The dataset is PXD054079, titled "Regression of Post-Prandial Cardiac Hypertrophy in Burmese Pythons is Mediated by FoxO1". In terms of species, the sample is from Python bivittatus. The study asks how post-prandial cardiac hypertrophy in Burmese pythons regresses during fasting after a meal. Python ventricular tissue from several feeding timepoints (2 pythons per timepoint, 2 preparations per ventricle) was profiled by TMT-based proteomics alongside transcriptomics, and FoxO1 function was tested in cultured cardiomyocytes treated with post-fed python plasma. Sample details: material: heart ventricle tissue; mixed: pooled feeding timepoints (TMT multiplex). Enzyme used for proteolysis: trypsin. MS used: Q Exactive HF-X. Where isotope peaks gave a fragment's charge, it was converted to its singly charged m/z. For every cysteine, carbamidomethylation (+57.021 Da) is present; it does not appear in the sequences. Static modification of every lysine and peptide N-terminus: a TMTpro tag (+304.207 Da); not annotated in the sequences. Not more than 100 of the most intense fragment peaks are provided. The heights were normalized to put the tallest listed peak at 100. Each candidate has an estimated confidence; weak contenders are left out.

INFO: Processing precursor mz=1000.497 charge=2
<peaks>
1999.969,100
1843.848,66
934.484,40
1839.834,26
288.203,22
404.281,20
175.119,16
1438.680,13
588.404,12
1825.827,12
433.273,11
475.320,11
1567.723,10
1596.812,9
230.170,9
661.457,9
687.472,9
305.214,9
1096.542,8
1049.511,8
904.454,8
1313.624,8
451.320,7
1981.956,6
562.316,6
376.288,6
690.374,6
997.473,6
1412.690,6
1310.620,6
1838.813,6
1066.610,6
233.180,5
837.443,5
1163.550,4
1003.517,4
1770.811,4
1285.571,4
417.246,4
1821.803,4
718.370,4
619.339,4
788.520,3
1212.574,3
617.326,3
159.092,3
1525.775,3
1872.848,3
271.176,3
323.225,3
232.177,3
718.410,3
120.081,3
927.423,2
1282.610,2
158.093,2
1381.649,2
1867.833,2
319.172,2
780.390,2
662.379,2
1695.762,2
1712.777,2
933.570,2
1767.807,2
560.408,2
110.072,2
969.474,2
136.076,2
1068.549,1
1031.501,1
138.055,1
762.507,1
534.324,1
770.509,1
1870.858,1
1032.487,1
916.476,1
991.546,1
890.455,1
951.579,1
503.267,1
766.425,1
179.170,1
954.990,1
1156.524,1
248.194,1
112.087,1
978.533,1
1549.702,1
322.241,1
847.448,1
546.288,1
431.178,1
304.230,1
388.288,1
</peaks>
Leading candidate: QEGAFCVWTAEEIR
Match confidence: 99%
Close rivals: none
Elemental formula: C82[13C]7H135N21[15N]2O27S; Calculated mass: 1998.9794 Da; Intensity explained: 28%; Bond coverage: 13 of 13; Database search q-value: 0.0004; Protein: Spermatogenesis-associated protein 20 (SPATA20, A0A9F2KVE3); Location: 393-406; Order taken from the database: none
Fragment assignments:
ion	m/z
y1	175.119
y2	288.203
y3	417.246
y4	546.288
y5	617.326
y6	718.370
y7	904.454
y8	1003.517
y9	1163.550
y10	1310.620
y11	1381.649
y12	1438.680
y13	1567.723
b1	433.273
b2	562.316
b3	619.339
b4	690.374
b5	837.443
b6	997.473
b7	1096.542
b8	1282.610
b12	1712.777
y1-NH3	158.093
y2-NH3	271.176
y13-H2O	1549.702
b12-NH3	1695.762
a2	534.324
a4	662.379
a6	969.474
a7	1068.549
internal-TAEE	431.178
immonium R-NH3	112.087
immonium F	120.081
immonium W	159.092
whole tag	305.214